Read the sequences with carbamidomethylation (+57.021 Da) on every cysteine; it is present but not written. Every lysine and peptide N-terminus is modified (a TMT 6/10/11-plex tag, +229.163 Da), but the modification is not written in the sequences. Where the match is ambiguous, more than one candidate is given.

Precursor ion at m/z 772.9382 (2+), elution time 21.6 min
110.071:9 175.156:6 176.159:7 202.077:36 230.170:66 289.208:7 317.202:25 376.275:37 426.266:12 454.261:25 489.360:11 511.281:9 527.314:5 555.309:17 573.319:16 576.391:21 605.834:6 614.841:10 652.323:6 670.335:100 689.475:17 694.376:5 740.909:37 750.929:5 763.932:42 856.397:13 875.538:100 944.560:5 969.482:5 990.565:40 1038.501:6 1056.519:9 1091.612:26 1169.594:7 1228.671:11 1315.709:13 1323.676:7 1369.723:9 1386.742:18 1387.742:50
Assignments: 376.275 = y1 +K, 489.360 = y2 +L, 576.391 = y3 +S, 689.475 = y4 +L, 875.538 = y6 +GE, 990.565 = y7 +N[Deamidated], 1091.612 = y8 +T, 1228.671 = y9 +H, 614.841 = y9^2, 317.202 = b1 +S, 454.261 = b2 +H, 555.309 = b3 +T, 670.335 = b4 +N[Deamidated], 856.397 = b6 +GE, 969.482 = b7 +L, 1056.519 = b8 +S, 1169.594 = b9 +L, 605.834 = y9-H2O^2, 652.323 = b4-H2O, 1038.501 = b8-H2O, 289.208 = a1, 426.266 = a2, 527.314 = a3, 763.932 = precursor-H2O^2, 110.071 = imm(H), 230.170 = intact tag
Proposed sequence: SHTN[Deamidated]GELSLK (very strong, 99%)
Mods: deamidation on N4; Calculated monoisotopic mass: 1543.8612 Da; Precursor mass error: +0.4 ppm; Intensity explained: 74%; Cleavages seen: 8 of 9; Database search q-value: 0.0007; Observed mass: 1543.862 Da; Order not shown by the fragments: G5-E6

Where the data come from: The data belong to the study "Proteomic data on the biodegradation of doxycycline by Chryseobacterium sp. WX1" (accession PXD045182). Taxon: Chryseobacterium sp. P567. Experimental condition: strain: WX1; material: cells; time: 24 h; medium: doxycycline degradation medium. Digestion: trypsin. Recorded with HCD fragmentation (instrument: Orbitrap Exploris 480).